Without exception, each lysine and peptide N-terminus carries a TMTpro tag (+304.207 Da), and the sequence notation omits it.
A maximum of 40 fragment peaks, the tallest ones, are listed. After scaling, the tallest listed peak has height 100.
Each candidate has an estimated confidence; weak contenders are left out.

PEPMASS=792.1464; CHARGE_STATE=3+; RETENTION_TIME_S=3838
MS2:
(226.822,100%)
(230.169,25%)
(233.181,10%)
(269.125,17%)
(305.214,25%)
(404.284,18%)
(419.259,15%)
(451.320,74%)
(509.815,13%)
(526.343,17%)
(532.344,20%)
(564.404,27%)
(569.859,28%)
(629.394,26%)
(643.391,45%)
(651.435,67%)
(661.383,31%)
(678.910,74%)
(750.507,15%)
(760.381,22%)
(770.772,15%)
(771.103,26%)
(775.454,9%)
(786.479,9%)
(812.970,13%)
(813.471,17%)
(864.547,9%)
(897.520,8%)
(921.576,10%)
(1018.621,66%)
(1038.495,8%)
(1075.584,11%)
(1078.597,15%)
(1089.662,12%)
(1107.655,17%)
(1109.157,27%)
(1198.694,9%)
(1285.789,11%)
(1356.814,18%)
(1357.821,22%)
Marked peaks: 451.32 y_1 | 564.40 y_2 | 651.44 y_3 | 750.51 y_4 | 864.55 y_5 | 921.58 y_6 | 1018.62 y_7 | 509.82 y_7++ | 1089.66 y_8 | 404.28 b_1 | 526.34 b_4++ | 569.86 b_5++ | 1285.79 b_6 | 643.39 b_6++ | 1356.81 b_7 | 678.91 b_7++ | 812.97 b_10++ | 786.48 p-NH3+++ | 269.13 int. PGN | 305.21 tag ion | 813.47 b_10++ iso1 | 1357.82 b_7 iso1
Best match: VKNTSFAPGNVSIK
Conf.: 99%
Could also be: nothing close
PTMs: only the fixed ones
Formula: C89[13C]21H183N21[15N]6O29
Calculated monoisotopic mass: 2373.4202 Da
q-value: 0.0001
Observed mass: 2373.417 Da
Order not shown by the fragments: K2-T4

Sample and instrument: Digestion was done with trypsin. Source instrument: Orbitrap Fusion Lumos.